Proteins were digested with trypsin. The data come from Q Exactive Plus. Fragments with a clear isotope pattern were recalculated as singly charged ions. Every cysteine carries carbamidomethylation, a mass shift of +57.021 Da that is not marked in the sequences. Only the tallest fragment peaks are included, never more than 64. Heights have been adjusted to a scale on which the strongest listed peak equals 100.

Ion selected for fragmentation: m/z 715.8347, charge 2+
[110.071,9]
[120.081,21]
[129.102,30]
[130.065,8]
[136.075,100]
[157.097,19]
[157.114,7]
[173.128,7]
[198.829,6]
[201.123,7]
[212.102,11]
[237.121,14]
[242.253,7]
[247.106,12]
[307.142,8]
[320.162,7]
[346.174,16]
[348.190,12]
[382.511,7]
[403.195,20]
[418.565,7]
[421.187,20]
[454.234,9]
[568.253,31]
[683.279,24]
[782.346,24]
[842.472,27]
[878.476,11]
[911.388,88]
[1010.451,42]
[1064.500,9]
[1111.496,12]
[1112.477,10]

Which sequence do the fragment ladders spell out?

The precursor m/z of 715.8347 at charge 2+ translates to a neutral mass of 1429.655 Da.

Starting from water plus a proton (19.018), the y series reads from the C-terminus:
y2 307.142: +288.124 = maybe C(+57.02) + K; order not shown
y ion 421.187: +114.045 = maybe N, or G + G
y ion 568.253: +147.066 = F
y ion 683.279: +115.026 = D
y ion 782.346: +99.067 = V
y ion 911.388: +129.042 = E
y ion 1010.451: +99.063 = V
y ion 1111.496: +101.045 = T
Delta mass, final y ion to intact peptide (MH+): 319.17 = maybe R + Y; order not shown

Reading from the N-terminal end, the b series starts at a proton (1.007):
b ion 157.097: +156.090 = maybe R, or G + V; order not shown
b ion 320.162: +163.065 = Y

Partial sequence: (156.090 Da)YTVEVDF(114.045 Da)(288.124 Da).

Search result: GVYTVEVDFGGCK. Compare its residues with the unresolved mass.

- GV: calculated 156.090, observed 156.090
- GG: calculated 114.043, observed 114.045
- C[Carbamidomethyl]K: calculated 288.126, observed 288.124
Peptide mass: 1429.655 Da (calculated).

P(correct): 99%
Assignments: 307.14 (y2), 421.19 (y4), 568.25 (y5), 683.28 (y6), 782.35 (y7), 911.39 (y8), 1010.45 (y9), 1111.50 (y10), 157.10 (b2), 320.16 (b3), 403.20 (b4-H2O), 129.10 (a2), 173.13 (internal TV-CO), 201.12 (internal TV), 120.08 (imm(F)), 136.08 (imm(Y))